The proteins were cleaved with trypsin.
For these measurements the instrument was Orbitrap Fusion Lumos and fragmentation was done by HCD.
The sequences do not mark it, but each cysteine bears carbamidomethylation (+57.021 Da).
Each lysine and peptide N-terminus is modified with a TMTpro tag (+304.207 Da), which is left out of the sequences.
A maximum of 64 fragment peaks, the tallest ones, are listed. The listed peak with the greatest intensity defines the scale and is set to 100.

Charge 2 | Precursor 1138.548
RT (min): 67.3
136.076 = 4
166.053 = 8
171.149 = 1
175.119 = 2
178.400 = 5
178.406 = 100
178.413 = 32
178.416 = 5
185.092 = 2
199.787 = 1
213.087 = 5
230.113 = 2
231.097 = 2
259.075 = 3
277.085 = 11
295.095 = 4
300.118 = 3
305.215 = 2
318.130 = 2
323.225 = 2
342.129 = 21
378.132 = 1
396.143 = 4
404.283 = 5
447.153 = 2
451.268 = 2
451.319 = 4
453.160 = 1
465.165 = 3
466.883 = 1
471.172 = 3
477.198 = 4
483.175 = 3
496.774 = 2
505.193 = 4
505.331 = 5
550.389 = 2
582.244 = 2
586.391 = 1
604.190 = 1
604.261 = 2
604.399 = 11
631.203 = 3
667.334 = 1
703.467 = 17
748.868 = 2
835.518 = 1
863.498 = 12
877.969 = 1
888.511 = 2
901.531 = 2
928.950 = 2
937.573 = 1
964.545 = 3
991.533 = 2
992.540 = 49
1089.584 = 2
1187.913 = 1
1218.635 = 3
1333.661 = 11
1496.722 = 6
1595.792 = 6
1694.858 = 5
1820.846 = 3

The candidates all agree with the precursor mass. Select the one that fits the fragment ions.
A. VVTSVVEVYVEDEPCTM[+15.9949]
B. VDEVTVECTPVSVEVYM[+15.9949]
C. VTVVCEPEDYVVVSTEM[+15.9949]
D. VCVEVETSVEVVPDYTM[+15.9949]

Choice C (VTVVCEPEDYVVVSTEM[+15.9949]).

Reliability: highly likely
What each peak is: imm Y at 136.076, y1 at 166.053, y2-CH4SO at 231.097, y2-H2O at 277.085, y2 at 295.095, internal STE-H2O at 300.118, whole tag at 305.215, internal STE at 318.130, internal PED at 342.129, y3-H2O at 378.132, y3 at 396.143, b1 at 404.283, y4-H2O at 465.165, internal EPED at 471.172, y4 at 483.175, internal PEDY at 505.193, b2 at 505.331, y5 at 582.244, b3-H2O at 586.391, internal PEDYV at 604.261, b3 at 604.399, b4 at 703.467, b5 at 863.498, a6 at 964.545, b6 at 992.540, b7 at 1089.584, b8 at 1218.635, b9 at 1333.661, b10 at 1496.722, b11 at 1595.792, b12 at 1694.858